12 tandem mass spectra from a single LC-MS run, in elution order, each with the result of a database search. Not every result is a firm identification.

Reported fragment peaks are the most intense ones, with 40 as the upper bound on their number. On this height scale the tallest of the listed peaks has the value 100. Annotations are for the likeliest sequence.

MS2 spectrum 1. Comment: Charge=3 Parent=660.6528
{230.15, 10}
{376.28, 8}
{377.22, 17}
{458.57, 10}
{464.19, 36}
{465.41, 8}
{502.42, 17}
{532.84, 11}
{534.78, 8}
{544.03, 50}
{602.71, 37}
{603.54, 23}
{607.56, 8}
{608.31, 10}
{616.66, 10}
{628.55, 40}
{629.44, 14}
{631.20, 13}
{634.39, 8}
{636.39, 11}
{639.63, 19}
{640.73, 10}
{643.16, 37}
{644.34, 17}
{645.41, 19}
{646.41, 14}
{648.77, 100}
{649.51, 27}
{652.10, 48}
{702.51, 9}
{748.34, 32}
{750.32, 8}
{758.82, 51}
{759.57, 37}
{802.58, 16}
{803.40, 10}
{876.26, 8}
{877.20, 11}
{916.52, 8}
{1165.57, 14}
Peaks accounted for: 377.22 (y3), 464.19 (y4), 502.42 (b7^2+), 532.84 (y10^2+), 544.03 (b8-H2O^2+), 616.66 (b9^2+), 636.39 (b10-H2O^2+), 702.51 (b11^2+), 748.34 (y7), 758.82 (b12^2+), 802.58 (b13^2+ or y15-H2O^2+), 876.26 (y8), 916.52 (b6)
Best candidate: [+229.1629]-EINSDQSTQGNISSDR
Match probability: 90%
Other possibilities: none in contention

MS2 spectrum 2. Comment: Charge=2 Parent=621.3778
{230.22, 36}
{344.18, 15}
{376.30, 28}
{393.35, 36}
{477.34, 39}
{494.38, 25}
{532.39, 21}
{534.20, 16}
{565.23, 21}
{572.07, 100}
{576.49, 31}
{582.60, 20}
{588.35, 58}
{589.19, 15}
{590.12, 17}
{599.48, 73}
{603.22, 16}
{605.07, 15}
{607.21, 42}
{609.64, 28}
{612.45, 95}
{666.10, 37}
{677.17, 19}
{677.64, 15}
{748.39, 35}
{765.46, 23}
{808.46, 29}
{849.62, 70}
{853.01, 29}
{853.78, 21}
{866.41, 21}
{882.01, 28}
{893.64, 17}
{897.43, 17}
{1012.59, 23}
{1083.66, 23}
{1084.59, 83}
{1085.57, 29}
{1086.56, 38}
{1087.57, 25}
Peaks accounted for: 376.30 (y1), 393.35 (b1), 477.34 (y2), 494.38 (b2), 565.23 (b3), 576.49 (y3), 612.45 (parent-H2O^2+), 677.64 (y4), 748.39 (y5), 765.46 (b5), 849.62 (y6), 866.41 (b6)
Best candidate: [+229.1629]-YTATVTK[+229.1629]
Match probability: 99%
Other possibilities: none in contention

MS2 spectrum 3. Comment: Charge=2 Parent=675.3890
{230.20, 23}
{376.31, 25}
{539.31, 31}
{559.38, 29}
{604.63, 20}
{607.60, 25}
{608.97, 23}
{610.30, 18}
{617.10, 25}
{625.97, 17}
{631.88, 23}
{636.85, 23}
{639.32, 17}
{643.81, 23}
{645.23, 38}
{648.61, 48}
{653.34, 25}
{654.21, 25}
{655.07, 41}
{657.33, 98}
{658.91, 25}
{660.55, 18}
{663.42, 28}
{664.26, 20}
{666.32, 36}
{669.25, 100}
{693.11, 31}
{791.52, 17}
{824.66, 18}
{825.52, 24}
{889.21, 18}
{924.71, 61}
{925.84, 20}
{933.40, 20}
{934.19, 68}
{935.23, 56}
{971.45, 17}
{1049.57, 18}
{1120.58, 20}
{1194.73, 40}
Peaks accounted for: 666.32 (parent-H2O^2+), 971.45 (b9), 1049.57 (y11)
Best candidate: [+229.1629]-AATGAISAVFGR
Match probability: 60%
Other possibilities: something else (40%)

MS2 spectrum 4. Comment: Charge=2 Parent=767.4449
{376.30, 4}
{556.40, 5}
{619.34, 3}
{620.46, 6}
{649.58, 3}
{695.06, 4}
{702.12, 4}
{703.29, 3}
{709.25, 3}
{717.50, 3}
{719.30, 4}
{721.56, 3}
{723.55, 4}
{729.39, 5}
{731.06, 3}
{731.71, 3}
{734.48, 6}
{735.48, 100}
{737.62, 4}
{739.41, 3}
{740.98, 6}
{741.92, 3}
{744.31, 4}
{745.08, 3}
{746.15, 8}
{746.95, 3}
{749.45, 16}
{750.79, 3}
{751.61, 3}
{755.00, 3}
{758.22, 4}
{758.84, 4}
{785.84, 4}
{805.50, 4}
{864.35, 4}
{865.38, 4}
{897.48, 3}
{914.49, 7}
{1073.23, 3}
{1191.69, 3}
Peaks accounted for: 376.30 (y1), 620.46 (y3), 729.39 (b4), 805.50 (y5), 897.48 (b6-NH3), 914.49 (b6), 1191.69 (y8)
Best candidate: [+229.1629]-ISWLGQPM[+15.9949]K[+229.1629]
Match probability: 90%
Other possibilities: none in contention

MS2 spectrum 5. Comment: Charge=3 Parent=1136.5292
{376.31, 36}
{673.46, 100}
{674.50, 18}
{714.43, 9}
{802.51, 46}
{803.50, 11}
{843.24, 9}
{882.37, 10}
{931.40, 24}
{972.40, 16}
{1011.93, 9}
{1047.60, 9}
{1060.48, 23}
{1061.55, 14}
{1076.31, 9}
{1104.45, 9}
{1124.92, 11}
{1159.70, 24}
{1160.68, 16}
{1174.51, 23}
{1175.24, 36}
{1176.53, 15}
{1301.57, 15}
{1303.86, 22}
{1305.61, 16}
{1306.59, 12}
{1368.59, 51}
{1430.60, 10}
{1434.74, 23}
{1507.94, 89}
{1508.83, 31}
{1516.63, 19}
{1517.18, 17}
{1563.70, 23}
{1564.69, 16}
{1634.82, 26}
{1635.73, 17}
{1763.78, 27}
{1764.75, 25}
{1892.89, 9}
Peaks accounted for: 376.31 (y1), 673.46 (y4), 674.50 (y4 iso1), 802.51 (y5), 803.50 (y5 iso1), 882.37 (b13^2+), 1047.60 (b7), 1060.48 (y7), 1061.55 (y7 iso1), 1124.92 (b17^2+), 1159.70 (y8), 1160.68 (y8 iso1), 1174.51 (b18^2+), 1176.53 (b8), 1303.86 (b20^2+), 1305.61 (b9), 1306.59 (b9 iso1), 1434.74 (b10), 1507.94 (b24-H2O^2+), 1516.63 (b24^2+), 1563.70 (b11), 1564.69 (b11 iso1), 1634.82 (b12), 1635.73 (b12 iso1), 1763.78 (b13), 1764.75 (b13 iso1), 1892.89 (b14)
Best candidate: [+229.1629]-AEVEEEMEEEEAEEEQVVEEEPTVK[+229.1629]
Match probability: 99%
Other possibilities: none in contention

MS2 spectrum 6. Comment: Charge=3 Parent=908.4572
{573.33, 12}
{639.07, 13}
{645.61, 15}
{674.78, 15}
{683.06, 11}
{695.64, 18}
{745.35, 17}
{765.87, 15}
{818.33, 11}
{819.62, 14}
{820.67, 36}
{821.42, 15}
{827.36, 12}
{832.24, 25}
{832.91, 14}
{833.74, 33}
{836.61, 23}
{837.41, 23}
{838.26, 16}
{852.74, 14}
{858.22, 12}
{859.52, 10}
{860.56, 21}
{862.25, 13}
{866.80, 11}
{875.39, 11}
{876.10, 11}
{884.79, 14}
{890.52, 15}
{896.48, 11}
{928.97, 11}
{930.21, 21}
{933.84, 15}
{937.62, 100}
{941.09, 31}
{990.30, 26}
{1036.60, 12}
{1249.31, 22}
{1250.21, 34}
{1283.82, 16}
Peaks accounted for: 573.33 (b7^2+), 639.07 (b8^2+), 745.35 (y6), 832.91 (b11^2+), 933.84 (b13^2+), 990.30 (b14^2+)
Best candidate: [+229.1629]-AK[+229.1629]EEASAMEEEMALAEEQLR
Match probability: 90%
Other possibilities: none in contention

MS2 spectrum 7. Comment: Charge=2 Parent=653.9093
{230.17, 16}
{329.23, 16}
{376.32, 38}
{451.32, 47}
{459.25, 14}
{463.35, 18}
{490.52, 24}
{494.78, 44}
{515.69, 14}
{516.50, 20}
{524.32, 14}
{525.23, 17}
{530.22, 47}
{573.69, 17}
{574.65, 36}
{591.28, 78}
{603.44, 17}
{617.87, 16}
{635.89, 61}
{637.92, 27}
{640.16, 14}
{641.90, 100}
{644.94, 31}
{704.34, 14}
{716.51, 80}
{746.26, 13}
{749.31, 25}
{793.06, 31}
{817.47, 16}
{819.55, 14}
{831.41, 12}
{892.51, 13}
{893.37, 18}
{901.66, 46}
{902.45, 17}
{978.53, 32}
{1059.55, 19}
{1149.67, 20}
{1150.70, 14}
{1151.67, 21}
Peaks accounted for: 329.23 (b1), 376.32 (y1), 591.28 (b3), 603.44 (y3), 644.94 (parent-H2O^2+), 704.34 (b4), 716.51 (y4), 817.47 (b5), 831.41 (y5), 978.53 (y6)
Best candidate: [+229.1629]-VFDLLNK[+229.1629]
Match probability: 99%
Other possibilities: none in contention

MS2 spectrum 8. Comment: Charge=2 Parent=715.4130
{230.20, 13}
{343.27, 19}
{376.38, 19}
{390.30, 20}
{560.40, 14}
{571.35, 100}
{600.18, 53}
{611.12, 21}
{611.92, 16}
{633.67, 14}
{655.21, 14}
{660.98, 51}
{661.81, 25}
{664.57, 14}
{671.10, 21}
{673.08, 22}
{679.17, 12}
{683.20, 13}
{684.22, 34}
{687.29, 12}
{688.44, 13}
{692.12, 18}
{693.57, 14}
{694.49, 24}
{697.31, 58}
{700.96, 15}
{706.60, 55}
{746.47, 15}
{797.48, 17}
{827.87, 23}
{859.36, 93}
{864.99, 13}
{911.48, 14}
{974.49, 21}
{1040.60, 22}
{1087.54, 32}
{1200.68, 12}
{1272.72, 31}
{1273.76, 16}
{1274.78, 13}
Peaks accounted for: 343.27 (b1), 390.30 (y4), 571.35 (b3), 706.60 (parent-H2O^2+), 746.47 (y7), 797.48 (b5), 859.36 (y8), 911.48 (b6), 974.49 (y9), 1040.60 (b7), 1087.54 (y10)
Best candidate: [+229.1629]-LLDLLNEGSAR
Match probability: 99%
Other possibilities: none in contention

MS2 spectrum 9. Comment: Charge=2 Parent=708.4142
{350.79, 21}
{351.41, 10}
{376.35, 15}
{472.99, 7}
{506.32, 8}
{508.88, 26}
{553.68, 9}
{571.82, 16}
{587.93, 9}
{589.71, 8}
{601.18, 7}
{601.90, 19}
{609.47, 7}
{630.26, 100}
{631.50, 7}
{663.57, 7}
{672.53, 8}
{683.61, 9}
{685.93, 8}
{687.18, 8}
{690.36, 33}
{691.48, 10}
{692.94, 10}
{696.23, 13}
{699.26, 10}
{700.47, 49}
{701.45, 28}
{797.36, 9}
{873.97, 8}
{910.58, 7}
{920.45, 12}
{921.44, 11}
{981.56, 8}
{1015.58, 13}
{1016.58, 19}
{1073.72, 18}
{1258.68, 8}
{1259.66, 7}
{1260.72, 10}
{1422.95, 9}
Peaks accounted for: 506.32 (b2), 601.18 (b3-H2O), 672.53 (b4-H2O), 690.36 (b4), 691.48 (b4 iso1), 699.26 (parent-H2O^2+), 797.36 (y6), 910.58 (y7), 981.56 (b6), 1073.72 (y8)
Best candidate: [+229.1629]-LYIAYQFLR
Match probability: 90%
Other possibilities: none in contention

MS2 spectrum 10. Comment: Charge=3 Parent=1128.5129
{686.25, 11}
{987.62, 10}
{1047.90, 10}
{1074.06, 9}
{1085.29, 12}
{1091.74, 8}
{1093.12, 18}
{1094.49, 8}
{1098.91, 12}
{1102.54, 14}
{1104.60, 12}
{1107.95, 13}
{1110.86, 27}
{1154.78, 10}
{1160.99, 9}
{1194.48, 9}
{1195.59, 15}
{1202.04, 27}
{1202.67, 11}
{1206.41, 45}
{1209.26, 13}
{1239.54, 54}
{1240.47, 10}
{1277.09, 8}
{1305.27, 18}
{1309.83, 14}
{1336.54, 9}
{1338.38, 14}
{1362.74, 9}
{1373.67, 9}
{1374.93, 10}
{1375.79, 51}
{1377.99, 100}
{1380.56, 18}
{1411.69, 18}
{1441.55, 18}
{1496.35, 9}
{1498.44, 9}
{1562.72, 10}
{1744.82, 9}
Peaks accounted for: 686.25 (b3-H2O), 987.62 (b14^2+), 1085.29 (y18^2+), 1102.54 (b7), 1194.48 (y10), 1374.93 (b21^2+)
Best candidate: [+229.1629]-WC[+57.0215]QGINNLQDVWETSEGEC[+57.0215]NVMLESR
Match probability: 60%
Other possibilities: something else (40%)

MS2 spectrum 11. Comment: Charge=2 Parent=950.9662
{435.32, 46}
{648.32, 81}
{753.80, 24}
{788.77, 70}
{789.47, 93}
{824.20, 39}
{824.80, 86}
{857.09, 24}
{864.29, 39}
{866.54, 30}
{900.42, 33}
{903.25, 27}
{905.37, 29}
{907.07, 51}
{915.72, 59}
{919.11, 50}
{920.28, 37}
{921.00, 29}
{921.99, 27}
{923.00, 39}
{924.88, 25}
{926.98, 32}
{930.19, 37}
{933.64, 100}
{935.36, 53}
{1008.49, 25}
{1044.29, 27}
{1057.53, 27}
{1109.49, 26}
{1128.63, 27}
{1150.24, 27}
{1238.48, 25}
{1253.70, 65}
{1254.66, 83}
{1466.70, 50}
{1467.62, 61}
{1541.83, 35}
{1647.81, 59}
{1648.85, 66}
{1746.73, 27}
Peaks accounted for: 435.32 (y3), 648.32 (b4), 866.54 (b6), 1109.49 (b8), 1238.48 (b9), 1253.70 (y10), 1466.70 (b11)
Best candidate: [+229.1629]-MATDFAENELDLFR
Match probability: 90%
Other possibilities: none in contention

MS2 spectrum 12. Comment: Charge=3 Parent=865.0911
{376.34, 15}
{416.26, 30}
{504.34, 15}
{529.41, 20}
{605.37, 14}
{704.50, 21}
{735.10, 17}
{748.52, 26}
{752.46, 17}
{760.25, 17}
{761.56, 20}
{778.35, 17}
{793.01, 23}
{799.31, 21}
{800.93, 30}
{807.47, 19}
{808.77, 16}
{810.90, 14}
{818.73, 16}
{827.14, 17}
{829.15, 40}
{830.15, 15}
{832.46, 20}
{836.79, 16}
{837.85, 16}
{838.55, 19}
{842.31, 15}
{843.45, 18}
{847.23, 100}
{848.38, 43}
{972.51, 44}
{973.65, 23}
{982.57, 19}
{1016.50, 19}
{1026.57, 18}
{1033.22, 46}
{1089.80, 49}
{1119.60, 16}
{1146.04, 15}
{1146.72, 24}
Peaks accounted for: 416.26 (y3), 529.41 (y4), 760.25 (b4 or b11^2+), 972.51 (b6), 973.65 (b6 iso1), 1033.22 (b16^2+), 1089.80 (b17^2+), 1119.60 (b7), 1146.04 (b18^2+)
Best candidate: [+229.1629]-C[+57.0215]LEQLVFGDVEDDEDALLQR
Match probability: 90%
Other possibilities: none in contention

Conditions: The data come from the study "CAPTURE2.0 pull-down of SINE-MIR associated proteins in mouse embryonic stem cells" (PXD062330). The origin of the sample is Mus musculus. Experimental condition: strain: embryonic stem cells; material: cells; extract: CAPTURE2.0 biotin pull-down (biotinylated dCas9 with MIR-targeting sgRNAs). Digestion of the proteins employed trypsin. Instrument: Orbitrap Eclipse, CID. MS2 resolution: low (0.5 m/z tolerance).